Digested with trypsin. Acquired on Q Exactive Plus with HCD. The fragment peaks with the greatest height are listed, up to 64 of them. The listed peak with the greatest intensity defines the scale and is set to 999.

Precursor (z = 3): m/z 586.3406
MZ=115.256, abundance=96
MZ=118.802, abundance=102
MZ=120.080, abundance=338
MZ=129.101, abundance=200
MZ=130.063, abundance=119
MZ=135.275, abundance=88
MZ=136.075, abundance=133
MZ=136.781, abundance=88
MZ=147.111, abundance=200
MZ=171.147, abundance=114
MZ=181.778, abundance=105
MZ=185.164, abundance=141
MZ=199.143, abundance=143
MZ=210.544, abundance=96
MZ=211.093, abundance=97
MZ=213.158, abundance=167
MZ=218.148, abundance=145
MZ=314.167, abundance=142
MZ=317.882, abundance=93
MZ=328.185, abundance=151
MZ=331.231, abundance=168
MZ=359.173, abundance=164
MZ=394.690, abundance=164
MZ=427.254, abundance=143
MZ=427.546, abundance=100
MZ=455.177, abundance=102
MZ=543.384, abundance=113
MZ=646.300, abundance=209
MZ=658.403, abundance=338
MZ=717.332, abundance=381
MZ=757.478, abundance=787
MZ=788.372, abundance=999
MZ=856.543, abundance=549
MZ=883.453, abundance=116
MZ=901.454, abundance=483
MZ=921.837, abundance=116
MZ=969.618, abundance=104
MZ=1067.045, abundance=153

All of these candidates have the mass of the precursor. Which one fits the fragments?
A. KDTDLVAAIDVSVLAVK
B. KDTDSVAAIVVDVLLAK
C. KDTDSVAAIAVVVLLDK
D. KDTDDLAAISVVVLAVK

The answer is KDTDSVAAIVVDVLLAK, option B.

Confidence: very strong, 99%
Fragment annotation: 147.111: y1, 218.148: y2, 331.231: y3, 543.384: y5, 658.403: y6, 757.478: y7, 856.543: y8, 969.618: y9, 646.300: b6, 717.332: b7, 359.173: b7++, 788.372: b8, 394.690: b8++, 901.454: b9, 129.101: y1-H2O, 883.453: b9-H2O, 171.147: internal VV-CO, 185.164: internal IV-CO, 199.143: internal VV, 213.158: internal IV, 314.167: internal VVD, 328.185: internal DVL, 427.254: internal IVVD